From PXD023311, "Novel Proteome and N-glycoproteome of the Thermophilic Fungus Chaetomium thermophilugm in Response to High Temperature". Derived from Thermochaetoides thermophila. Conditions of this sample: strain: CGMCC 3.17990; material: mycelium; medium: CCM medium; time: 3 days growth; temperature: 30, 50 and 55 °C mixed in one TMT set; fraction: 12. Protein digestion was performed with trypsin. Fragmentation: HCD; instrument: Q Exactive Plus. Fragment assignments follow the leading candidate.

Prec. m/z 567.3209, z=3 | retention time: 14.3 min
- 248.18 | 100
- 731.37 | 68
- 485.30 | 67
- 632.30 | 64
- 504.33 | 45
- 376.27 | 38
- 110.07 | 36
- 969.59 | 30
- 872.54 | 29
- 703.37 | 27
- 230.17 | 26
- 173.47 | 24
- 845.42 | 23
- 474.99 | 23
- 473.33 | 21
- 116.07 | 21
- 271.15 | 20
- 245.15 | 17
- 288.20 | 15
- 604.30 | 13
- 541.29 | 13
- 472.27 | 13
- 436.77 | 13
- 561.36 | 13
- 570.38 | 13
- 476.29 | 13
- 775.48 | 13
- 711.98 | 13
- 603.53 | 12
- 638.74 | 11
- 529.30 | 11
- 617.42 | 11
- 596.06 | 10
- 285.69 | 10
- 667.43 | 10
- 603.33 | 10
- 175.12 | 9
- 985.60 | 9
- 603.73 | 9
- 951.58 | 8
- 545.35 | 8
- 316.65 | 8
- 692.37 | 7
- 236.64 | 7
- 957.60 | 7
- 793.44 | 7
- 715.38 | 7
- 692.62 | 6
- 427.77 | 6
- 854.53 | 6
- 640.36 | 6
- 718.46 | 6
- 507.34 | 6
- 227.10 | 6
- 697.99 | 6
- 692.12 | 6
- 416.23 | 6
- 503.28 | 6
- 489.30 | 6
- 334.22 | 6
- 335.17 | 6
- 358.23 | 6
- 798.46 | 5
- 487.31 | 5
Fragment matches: 731.37 is b(4), 485.30 is y(7) 2+, 632.30 is b(3), 504.33 is y(2), 376.27 is y(1), 969.59 is y(7), 872.54 is y(6), 703.37 is a(4), 230.17 is intact tag, 604.30 is a(3), 472.27 is b(2), 436.77 is y(6) 2+, 476.29 is y(7)-H2O 2+, 775.48 is y(5), 617.42 is y(3), 951.58 is y(7)-H2O, 427.77 is y(6)-H2O 2+, 854.53 is y(6)-H2O, 718.46 is y(4), 358.23 is b(1), 487.31 is y(2)-NH3
First choice: (+229.16)-QNC(+57.02)VPPGTIQK(+229.16)
Confidence in the match: 99%
Modified residues: a TMT 6/10/11-plex tag on the N-terminus, carbamidomethylation on C3 and a TMT 6/10/11-plex tag on K11
Backbone bonds with an ion: 10 of 10
Taxon: Chaetomium thermophilum
Observed mass: 1698.941 Da